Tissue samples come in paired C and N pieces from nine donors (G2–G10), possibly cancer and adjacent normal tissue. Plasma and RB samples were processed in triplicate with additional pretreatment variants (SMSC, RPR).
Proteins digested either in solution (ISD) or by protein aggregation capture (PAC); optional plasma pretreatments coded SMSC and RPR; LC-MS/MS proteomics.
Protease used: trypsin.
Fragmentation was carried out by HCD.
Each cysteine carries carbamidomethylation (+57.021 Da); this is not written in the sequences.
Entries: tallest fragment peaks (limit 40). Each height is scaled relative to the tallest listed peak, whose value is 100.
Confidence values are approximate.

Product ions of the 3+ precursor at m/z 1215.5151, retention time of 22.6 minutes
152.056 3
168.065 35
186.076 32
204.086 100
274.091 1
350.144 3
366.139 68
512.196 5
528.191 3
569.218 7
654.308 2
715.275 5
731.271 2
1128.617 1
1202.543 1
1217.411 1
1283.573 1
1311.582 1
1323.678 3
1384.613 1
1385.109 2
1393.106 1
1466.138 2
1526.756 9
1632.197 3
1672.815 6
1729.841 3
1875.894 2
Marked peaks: no ion series assigned
Best candidate: unassigned